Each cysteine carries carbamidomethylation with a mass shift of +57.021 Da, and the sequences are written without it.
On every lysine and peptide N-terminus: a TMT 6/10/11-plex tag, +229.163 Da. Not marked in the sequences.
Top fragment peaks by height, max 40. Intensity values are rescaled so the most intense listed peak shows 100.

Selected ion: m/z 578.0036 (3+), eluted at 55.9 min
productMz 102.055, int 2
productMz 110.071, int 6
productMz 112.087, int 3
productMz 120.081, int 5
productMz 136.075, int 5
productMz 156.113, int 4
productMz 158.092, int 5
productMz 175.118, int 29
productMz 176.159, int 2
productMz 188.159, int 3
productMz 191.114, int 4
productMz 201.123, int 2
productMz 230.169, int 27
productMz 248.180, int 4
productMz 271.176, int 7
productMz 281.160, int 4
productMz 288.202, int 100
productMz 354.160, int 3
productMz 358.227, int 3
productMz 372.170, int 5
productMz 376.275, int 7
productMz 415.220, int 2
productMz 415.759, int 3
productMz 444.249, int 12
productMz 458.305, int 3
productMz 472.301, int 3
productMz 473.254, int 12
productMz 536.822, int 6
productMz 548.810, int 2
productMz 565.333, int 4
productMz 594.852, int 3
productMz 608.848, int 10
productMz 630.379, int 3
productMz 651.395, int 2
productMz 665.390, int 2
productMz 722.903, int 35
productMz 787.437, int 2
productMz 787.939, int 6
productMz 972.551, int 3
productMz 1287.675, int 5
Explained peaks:
- 175.118: y1
- 288.202: y2
- 630.379: y9^2
- 358.227: b2
- 473.254: b3
- 415.759: b4^2
- 472.301: b5^2
- 536.822: b6^2
- 565.333: b7^2
- 608.848: b8^2
- 665.390: b9^2
- 722.903: b10^2
- 158.092: y1-NH3
- 271.176: y2-NH3
- 201.123: int. SI
- 102.055: imm(E)
- 112.087: imm(R-NH3)
- 230.169: intact tag
Sequence: GADKIEGSIDIR - secure, 99%
Formula: C69[13C]8H132N18[15N]2O24; Error: -2.5 ppm; Explained intensity: 73%; Bonds covered: 10 of 11; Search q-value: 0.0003; Protein match: 1-phosphatidylinositol 4,5-bisphosphate phosphodiesterase gamma-1 (Plcg1, Q62077); Measured neutral mass: 1730.989 Da; Stretches of unproven order: G1-A2

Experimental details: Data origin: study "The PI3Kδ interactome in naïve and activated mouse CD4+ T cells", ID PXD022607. The sample was obtained from Mus musculus. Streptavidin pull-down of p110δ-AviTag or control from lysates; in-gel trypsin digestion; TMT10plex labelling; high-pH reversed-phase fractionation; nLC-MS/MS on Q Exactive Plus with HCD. Experimental condition: material: CD4+ T cell blasts; extract: streptavidin affinity purification; mixed: p110δ-AviTag vs control pull-down, unstimulated vs TCR-stimulated. Protein digestion was performed with trypsin. MS/MS on Q Exactive Plus, fragmentation by HCD.